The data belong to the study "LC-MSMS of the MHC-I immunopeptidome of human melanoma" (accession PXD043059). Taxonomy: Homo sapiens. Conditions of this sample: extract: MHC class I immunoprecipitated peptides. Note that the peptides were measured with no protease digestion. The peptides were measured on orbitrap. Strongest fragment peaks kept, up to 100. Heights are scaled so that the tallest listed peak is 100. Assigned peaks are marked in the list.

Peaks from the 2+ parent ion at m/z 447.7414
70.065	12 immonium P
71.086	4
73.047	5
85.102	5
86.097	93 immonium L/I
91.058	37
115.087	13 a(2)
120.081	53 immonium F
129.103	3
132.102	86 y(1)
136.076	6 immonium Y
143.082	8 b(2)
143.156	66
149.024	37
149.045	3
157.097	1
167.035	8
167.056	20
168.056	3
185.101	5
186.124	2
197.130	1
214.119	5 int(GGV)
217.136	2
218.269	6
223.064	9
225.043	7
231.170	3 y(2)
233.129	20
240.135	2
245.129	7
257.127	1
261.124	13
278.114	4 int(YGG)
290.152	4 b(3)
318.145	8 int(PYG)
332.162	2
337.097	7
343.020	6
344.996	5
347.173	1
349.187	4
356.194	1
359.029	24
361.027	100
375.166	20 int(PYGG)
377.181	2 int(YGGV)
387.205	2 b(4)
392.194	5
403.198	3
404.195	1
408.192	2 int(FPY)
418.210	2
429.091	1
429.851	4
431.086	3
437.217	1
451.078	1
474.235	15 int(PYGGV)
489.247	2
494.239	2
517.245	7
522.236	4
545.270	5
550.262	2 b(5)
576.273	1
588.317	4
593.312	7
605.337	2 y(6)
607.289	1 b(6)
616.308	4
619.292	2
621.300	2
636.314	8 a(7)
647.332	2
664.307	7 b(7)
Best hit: AAFPYGGVL
How sure: 99%
Next best: none close
Elemental formula: C44H63N9O11 | Precursor mass error: +4.0 ppm | Matched intensity: 42% | Bonds covered: 7 of 8 | Organism: Homo sapiens | Neutral mass: 893.468 Da